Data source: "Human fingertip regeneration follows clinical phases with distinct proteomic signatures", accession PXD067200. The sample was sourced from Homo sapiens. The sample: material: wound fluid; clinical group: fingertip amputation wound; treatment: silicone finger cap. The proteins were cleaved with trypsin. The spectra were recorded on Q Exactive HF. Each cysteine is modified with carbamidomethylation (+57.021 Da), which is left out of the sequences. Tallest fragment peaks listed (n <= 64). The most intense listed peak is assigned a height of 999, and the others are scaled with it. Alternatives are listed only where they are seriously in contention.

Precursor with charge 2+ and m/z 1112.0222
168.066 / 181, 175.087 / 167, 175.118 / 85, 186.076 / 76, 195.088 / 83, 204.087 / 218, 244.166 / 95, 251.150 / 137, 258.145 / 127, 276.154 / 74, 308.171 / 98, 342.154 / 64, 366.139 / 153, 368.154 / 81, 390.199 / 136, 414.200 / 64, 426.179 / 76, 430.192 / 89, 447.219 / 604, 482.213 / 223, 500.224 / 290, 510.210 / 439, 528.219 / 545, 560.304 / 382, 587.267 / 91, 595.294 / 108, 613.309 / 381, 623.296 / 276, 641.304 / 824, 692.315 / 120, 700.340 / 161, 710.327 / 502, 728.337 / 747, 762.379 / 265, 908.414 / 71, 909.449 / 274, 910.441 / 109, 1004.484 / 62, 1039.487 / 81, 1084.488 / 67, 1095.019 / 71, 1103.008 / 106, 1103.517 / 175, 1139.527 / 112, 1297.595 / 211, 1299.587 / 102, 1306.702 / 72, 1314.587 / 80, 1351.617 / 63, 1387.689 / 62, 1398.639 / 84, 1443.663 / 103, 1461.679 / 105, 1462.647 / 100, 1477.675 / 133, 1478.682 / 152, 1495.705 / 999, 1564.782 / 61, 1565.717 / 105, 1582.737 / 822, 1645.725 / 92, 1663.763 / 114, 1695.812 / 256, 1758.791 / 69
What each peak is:
- 276.154: y2
- 390.199: y3
- 447.219: y4
- 560.304: y5
- 762.379: y6
- 909.449: y7
- 1139.527: y9
- 1297.595: y11
- 1398.639: y12
- 1495.705: y13
- 1582.737: y14
- 1695.812: y15
- 528.219: b5
- 641.304: b6
- 728.337: b7
- 1084.488: b11
- 1314.587: b13
- 1461.679: b14
- 1663.763: b15
- 258.145: y2-H2O
- 430.192: y4-NH3
- 1477.675: y13-H2O
- 1478.682: y13-NH3
- 1565.717: y14-NH3
- 510.210: b5-H2O
- 623.296: b6-H2O
- 710.327: b7-H2O
- 908.414: b9-H2O
- 1443.663: b14-H2O
- 1645.725: b15-H2O
- 1758.791: b16-H2O
- 500.224: a5
- 613.309: a6
- 700.340: a7
- 1103.008: precursor-H2O++
- 1103.517: precursor-NH3++
- 195.088: internal GH
- 251.150: internal HL
- 308.171: internal GHL
- 342.154: internal FGH
- 414.200: internal LGNE
- 587.267: internal PTGTTE
Possible peptides:
1) EGFGHLSPTGTTEFW(ox)LGNEK (90%)
Calculated monoisotopic mass: 2222.0280 Da; Share of listed intensity explained: 82%; Backbone bonds with an ion: 12 of 19; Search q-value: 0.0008; Residues the ladder does not order: E1-H5, G10-T11, T12-E13, E19-K20